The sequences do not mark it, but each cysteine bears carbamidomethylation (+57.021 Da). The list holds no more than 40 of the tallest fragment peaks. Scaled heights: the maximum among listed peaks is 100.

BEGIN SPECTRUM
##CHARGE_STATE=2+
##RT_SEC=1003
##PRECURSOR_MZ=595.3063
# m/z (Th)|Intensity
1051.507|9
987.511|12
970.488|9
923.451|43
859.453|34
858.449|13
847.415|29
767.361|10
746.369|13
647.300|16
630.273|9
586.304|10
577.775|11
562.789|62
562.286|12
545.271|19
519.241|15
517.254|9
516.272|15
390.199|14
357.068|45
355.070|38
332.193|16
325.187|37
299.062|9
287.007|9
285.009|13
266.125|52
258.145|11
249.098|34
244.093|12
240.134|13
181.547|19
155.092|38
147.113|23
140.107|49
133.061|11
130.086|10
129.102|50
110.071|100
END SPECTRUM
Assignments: 133.061 is y1+, 244.093 is y2-H2O+, 325.187 is b3-H2O+, 390.199 is y3+, 516.272 is y8++, 519.241 is y4+, 586.304 is parent-H2O++, 630.273 is y5-NH3+, 647.300 is y5+, 746.369 is y6+, 847.415 is y7+
Peptide: GTK(+56.03)TVQEKEN (0.90)
Mods: propionylation on K3
Molecular formula: C49H84N14O20
Theoretical neutral mass: 1188.5986 Da
Precursor error: -0.5 ppm
Intensity explained: 19%
Bonds covered: 7 of 9
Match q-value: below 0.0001
From protein: Large ribosomal subunit protein uL2 (RPL8, P62917)
Residues: 248-257
Observed mass: 1188.598 Da
Order not shown by the fragments: G1-T2, K8-E9

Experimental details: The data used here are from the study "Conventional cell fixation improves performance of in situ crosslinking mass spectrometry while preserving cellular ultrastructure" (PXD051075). Species in the dataset: Escherichia coli and Homo sapiens. Sample details: strain: A549; material: cells; treatment: 4% formaldehyde fixation; dose: 1 mM labeling reagent; time: 30 min labeling; medium: Ham's F-12K with 10% FBS. Protein digestion was performed with trypsin. Acquisition details: instrument Orbitrap Eclipse, fragmentation HCD.